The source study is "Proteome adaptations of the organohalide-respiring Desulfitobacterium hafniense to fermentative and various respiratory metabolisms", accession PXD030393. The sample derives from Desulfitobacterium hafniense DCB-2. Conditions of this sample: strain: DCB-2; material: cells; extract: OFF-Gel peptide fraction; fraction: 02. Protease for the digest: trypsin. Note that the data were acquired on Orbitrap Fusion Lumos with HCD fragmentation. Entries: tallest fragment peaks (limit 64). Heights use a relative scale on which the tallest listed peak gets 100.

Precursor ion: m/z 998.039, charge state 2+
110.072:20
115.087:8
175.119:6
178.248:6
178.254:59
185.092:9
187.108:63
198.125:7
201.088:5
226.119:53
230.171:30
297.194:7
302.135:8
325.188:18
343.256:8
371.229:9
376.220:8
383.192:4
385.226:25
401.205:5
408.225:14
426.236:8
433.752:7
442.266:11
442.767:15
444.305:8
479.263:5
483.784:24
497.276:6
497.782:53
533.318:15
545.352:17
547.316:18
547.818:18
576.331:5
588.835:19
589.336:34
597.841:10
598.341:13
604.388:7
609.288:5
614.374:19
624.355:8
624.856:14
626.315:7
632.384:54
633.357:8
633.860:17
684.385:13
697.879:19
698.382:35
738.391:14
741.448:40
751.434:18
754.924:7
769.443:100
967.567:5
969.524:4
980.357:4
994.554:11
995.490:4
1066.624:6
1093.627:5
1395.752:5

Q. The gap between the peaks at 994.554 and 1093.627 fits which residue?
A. The difference is 99.073, which corresponds to valine (V), residue mass 99.068.

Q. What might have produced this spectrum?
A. [TMT6plex]-LTTSHPQVTAELVSDPA (prob. 0.99)

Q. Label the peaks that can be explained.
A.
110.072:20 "Imm-H"
115.087:8 "?"
175.119:6 "?"
178.248:6 "?"
178.254:59 "?"
185.092:9 "?"
187.108:63 "y_2+"
198.125:7 "?"
201.088:5 "?"
226.119:53 "?"
230.171:30 "intact tag"
297.194:7 "?"
302.135:8 "y_3+"
325.188:18 "int PQV"
343.256:8 "b_1+"
371.229:9 "?"
376.220:8 "?"
383.192:4 "?"
385.226:25 "?"
401.205:5 "int VTAE"
408.225:14 "?"
426.236:8 "int PQVT"
433.752:7 "?"
442.266:11 "?"
442.767:15 "?"
444.305:8 "b_2+"
479.263:5 "?"
483.784:24 "?"
497.276:6 "int PQVTA"
497.782:53 "?"
533.318:15 "?"
545.352:17 "b_3+"
547.316:18 "b_8++"
547.818:18 "b_8++ iso1"
576.331:5 "?"
588.835:19 "b_9-H2O++"
589.336:34 "?"
597.841:10 "b_9++"
598.341:13 "b_9++ iso1"
604.388:7 "a_4+"
609.288:5 "?"
614.374:19 "b_4-H2O+"
624.355:8 "b_10-H2O++"
624.856:14 "?"
626.315:7 "int PQVTAE"
632.384:54 "b_4+"
633.357:8 "b_10++"
633.860:17 "?"
684.385:13 "?"
697.879:19 "b_11++"
698.382:35 "?"
738.391:14 "?"
741.448:40 "a_5+"
751.434:18 "b_5-H2O+"
754.924:7 "?"
769.443:100 "b_5+"
967.567:5 "?"
969.524:4 "?"
980.357:4 "?"
994.554:11 "b_7+"
995.490:4 "?"
1066.624:6 "?"
1093.627:5 "b_8+"
1395.752:5 "?"

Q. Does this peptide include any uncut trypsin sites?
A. Missed sites: 0.

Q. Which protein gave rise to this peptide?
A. Putative cell wall binding repeat 2-containing protein (Dhaf_4483, B8FWI6), residues 564 to 580.